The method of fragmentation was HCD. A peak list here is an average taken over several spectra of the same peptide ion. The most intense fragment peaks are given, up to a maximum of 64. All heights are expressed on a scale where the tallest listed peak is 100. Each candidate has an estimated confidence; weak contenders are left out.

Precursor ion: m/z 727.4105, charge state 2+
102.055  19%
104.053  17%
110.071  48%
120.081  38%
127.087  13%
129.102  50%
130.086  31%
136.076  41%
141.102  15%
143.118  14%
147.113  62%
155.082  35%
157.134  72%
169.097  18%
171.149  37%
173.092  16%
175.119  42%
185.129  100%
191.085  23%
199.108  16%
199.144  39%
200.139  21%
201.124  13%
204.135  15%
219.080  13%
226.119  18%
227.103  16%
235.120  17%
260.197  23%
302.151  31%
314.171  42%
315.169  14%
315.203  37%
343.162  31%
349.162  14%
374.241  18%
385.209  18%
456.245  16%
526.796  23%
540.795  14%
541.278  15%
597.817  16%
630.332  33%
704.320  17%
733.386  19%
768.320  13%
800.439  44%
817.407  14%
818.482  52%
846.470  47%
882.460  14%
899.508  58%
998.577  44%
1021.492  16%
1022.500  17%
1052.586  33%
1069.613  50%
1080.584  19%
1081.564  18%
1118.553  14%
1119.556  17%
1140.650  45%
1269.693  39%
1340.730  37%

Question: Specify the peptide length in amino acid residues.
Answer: 14 residues.

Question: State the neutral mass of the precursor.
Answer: By the relation M = (m/z − 1.00728) × 2, M is 1452.806 Da.

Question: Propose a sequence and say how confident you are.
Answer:
1. IAEAAVVGIPHNIK with a sodium ion in place of a proton (+21.982 Da); the site is not settled: 0.99

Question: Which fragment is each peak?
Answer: 169.097: y1, 630.332: y5, 800.439: y7, 899.508: y8, 998.577: y9, 1069.613: y10, 1140.650: y11, 1269.693: y12, 1340.730: y13, 185.129: b2, 314.171: b3, 385.209: b4, 456.245: b5, 1052.586: y10-NH3, 526.796: y10-NH3++, 157.134: a2, 171.149: internal-VV-CO, 199.144: internal-VV, 235.120: internal-PH, 343.162: internal-AEAA, 349.162: internal-PHN, 102.055: immonium E, 110.071: immonium H, 315.169: b3 isotope

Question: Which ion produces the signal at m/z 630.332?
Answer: m/z 630.332: y5, the last 5 residues (PHNIK), charge 1+.

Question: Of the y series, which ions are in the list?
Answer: y1, y5, y7, y8, y9, y10, y11, y12 and y13.

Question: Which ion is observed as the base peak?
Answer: For m/z 185.129, the assignment is b2: the first 2 residues (IA), charge 1+.

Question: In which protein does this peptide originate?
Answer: Acetyl-coenzyme A synthetase (acs, P27550), residues 542 to 555.